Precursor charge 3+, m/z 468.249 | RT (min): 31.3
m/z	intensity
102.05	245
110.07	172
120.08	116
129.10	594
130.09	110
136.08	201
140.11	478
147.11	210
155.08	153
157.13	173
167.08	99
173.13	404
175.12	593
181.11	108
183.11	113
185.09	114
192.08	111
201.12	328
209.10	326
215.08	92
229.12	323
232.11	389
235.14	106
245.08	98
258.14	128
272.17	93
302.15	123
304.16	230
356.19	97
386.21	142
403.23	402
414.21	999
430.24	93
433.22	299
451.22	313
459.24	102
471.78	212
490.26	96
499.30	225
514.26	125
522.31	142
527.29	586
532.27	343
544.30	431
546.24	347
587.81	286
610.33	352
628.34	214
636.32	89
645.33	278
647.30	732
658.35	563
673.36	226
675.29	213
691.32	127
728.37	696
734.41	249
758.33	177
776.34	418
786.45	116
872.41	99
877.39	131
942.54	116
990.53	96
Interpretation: IDSPGFKPASQQK [99%]
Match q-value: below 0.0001; Source protein: Tight junction protein 1 (TJP1, Q07157); Position in protein: 910-922; Species: Homo sapiens; Precursor neutral mass: 1401.725 Da
Annotation:
- y1-H2O, 129.10
- y6, 658.35
- y10++, 544.30
- y3, 403.23
- a2, 201.12
- b2, 229.12
- y11++, 587.81
- y12++, 645.33
- y1, 147.11
- y2-NH3, 258.14
- internal-PGF, 302.15
- immonium F, 120.08
- y7, 786.45
- y1-NH3, 130.09
- y4, 490.26
- y9, 990.53
- internal-PGFK, 430.24
- y12-H2O++, 636.32
Likely also present: RAGELTEDEVER [z=3] - y1 175.12, y2 304.16, b4 414.21, b5 527.29, y4 532.27, b6 628.34, y5 647.30, y6 776.34, b8 872.41, y7 877.39

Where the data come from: The study's record names Escherichia coli and Homo sapiens. Protein digestion was performed with trypsin. Mass spectrometer: Orbitrap Eclipse. Fragmentation method: HCD.